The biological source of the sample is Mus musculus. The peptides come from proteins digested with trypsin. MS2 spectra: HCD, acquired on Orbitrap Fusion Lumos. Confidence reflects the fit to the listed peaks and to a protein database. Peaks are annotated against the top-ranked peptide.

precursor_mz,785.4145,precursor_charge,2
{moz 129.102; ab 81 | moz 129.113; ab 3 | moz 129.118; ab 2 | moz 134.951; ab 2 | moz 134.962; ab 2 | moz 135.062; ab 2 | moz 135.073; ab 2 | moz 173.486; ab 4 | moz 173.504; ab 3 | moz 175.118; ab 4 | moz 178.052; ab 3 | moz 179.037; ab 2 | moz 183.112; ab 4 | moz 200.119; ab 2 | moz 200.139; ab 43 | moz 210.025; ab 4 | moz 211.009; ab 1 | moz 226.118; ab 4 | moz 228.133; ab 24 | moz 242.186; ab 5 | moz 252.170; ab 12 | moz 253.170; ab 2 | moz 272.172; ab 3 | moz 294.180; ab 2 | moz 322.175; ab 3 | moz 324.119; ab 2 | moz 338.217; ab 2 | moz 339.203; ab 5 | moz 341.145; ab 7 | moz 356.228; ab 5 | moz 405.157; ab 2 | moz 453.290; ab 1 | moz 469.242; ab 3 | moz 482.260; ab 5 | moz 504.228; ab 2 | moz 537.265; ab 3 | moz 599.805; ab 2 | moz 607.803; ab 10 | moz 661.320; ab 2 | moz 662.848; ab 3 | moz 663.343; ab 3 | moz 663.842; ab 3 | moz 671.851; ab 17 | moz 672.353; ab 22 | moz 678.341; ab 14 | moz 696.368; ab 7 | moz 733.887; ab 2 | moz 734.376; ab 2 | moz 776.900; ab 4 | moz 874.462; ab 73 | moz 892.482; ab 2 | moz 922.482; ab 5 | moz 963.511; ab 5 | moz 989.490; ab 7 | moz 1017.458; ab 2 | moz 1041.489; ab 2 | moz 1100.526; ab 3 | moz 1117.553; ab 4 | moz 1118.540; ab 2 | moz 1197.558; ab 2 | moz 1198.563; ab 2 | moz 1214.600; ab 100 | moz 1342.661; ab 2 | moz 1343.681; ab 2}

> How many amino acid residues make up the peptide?
The peptide is 13 residues long.

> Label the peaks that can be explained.
175.118	y1 +R
678.341	y5
874.462	y7 +PV
989.490	y8 +D
1117.553	y9 +Q
1214.600	y10 +P
607.803	y10++
671.851	y11++ +K
228.133	b2 +NL
356.228	b3 +K
453.290	b4 +P
696.368	b6 +QD
892.482	b8 +PV
661.320	y5-NH3
1100.526	y9-NH3
1197.558	y10-NH3
662.848	y11-H2O++
663.343	y11-NH3++
338.217	b3-H2O
339.203	b3-NH3
200.139	a2
776.900	prec-NH3++
226.118	int(PQ)
242.186	int(LK)
294.180	int(PVP)
341.145	int(PQD)
405.157	int(PC[Carbamidomethyl]F)
469.242	int(KPQD)
504.228	int(VPC[Carbamidomethyl]F)
537.265	int(PQDPV)
129.113	immonium R
663.842	y11-NH3++ isotope
672.353	y11++ isotope
1198.563	y10-NH3 isotope

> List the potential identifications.
NLKPQDPVPC[Carbamidomethyl]FVR, probability 99%